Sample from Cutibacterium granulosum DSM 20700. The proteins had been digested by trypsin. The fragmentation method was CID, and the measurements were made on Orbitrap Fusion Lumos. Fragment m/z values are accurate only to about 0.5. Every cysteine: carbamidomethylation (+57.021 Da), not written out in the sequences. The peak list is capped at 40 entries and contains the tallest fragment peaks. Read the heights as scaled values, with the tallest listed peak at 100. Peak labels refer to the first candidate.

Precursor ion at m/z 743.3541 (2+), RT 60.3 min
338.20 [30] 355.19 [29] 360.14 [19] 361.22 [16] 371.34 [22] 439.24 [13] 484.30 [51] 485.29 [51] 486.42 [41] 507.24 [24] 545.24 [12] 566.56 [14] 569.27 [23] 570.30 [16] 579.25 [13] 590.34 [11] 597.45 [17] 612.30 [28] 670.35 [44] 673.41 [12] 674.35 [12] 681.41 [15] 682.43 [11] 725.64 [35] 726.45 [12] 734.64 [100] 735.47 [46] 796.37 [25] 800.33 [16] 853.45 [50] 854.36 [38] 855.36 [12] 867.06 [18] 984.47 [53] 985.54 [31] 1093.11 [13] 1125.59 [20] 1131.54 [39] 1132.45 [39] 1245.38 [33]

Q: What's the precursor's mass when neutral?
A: 1484.694 Da, i.e. (m/z − 1.00728) × 2.

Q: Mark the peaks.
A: y(3)+ +GQR 360.14, y(4)+ +F 507.24, y(6)+ +CE 796.37, y(7)+ +G 853.45, y(8)+ +M 984.47, y(9)+ +F 1131.54, y(9)++ 566.56, b(3)+ +QLI 355.19, b(3)-NH3+ 338.20, b(4)-H2O+ 484.30, b(6)-NH3+ 673.41, precursor-H2O++ 734.64, y(8)+ 13C 985.54

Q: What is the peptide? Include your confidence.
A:
  QLIFMGCEFGQR: near certain

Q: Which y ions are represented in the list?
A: y3, y4, y6, y7, y8 and y9.

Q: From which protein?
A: 1,4-alpha-glucan branching enzyme GlgB (glgB, A0A9X5LV47), residues 468 to 479 (other genes whose proteins hold it: 1).